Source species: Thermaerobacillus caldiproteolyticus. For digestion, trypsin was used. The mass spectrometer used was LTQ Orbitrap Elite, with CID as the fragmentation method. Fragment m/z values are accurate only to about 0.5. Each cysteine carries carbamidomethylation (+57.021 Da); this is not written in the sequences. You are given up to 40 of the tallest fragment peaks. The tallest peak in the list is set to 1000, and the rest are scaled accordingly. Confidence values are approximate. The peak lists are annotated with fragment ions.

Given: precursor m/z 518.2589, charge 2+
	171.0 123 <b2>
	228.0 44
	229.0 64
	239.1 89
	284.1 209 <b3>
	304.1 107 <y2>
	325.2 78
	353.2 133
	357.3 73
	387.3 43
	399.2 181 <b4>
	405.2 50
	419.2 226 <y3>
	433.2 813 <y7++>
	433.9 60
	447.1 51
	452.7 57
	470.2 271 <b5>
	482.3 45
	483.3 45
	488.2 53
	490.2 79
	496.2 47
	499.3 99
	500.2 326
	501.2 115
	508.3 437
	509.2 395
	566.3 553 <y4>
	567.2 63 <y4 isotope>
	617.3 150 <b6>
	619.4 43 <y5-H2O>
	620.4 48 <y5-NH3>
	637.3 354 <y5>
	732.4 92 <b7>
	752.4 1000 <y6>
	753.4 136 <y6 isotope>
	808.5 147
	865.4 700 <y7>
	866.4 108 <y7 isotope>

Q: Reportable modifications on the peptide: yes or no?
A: No, none.

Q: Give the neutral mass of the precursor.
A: 1034.503 Da, found by subtracting 1.00728 from the m/z and multiplying the difference by 2.

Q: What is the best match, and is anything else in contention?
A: GIIDAFDER - confident

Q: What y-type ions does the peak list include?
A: y2, y3, y4, y5, y6 and y7.

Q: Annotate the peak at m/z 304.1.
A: Identity of m/z 304.1: y2 - the last 2 residues (ER), charge 1+.